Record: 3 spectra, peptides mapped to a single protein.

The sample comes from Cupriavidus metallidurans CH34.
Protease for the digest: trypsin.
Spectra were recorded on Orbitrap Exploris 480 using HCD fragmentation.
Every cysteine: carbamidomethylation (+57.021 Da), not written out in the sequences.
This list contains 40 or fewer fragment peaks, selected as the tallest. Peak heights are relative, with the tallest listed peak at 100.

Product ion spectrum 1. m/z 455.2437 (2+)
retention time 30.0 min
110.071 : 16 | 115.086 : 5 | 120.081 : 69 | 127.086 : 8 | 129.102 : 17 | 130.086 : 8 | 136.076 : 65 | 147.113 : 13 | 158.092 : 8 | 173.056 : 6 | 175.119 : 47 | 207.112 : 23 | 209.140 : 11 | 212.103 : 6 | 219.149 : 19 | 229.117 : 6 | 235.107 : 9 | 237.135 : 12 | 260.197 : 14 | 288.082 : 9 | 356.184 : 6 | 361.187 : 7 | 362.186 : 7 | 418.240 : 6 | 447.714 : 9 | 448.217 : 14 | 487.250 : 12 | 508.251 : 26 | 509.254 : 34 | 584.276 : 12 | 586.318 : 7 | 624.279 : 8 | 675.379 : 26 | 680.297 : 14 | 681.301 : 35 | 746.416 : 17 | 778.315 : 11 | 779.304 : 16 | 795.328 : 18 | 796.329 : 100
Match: YAGSLSGVR (prob. 0.99)
Fragment ions: immonium Y = 136.076, y1-17 = 158.092, y1 = 175.119, a2 = 207.112, b2 = 235.107, y4 = 418.240, y7 = 675.379, y8 = 746.416

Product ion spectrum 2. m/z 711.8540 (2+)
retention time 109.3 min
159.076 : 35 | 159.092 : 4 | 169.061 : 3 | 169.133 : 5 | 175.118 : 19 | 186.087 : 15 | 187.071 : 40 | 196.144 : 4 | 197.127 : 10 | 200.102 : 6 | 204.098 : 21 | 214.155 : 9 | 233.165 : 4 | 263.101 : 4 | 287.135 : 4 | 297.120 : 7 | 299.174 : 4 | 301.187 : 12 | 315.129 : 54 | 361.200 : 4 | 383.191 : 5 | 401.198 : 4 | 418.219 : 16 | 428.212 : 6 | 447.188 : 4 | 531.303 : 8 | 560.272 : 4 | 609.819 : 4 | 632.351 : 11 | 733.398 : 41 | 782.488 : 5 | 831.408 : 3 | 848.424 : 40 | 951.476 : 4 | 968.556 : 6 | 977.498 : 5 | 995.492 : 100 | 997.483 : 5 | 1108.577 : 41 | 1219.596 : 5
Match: DAQIFDTTIGWR (prob. 0.99)
Fragment ions: a2 = 159.076, immonium W = 159.092, b2-18 = 169.061, y1 = 175.118, b2 = 187.071, internal AQ = 200.102, internal FD = 263.101, a3 = 287.135, b3-18 = 297.120, b3 = 315.129, y2 = 361.200, y3 = 418.219, b4 = 428.212, y4 = 531.303, y10-18^2 = 609.819, y5 = 632.351, y6 = 733.398, y7 = 848.424, y8 = 995.492, y9 = 1108.577

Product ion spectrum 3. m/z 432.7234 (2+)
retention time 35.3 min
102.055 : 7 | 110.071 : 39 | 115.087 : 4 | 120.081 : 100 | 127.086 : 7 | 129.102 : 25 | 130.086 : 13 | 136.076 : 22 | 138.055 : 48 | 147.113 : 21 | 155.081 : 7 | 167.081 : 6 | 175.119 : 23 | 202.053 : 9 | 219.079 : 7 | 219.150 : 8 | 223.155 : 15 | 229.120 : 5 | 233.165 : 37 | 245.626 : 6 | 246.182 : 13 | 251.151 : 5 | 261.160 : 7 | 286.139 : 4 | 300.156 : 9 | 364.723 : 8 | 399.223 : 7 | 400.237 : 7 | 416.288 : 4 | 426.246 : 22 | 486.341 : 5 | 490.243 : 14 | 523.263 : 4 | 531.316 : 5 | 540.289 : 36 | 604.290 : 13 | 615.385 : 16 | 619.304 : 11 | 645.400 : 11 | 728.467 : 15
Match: FINPAM(ox)R (prob. 0.85)
Fragment ions: immonium F = 120.081, y1 = 175.119, a2 = 233.165, y4^2 = 245.626, b2 = 261.160, y4-64 = 426.246, y4 = 490.243, y5-64 = 540.289, y5 = 604.290

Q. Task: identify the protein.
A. Beta-ketoadipyl-CoA thiolase (Rmet_3669, Q1LH35).

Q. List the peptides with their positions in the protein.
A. YAGSLSGVR (17-25), DAQIFDTTIGWR (137-148), FINPAMR (149-155).

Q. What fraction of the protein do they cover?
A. They cover 28 of 400 residues (7%).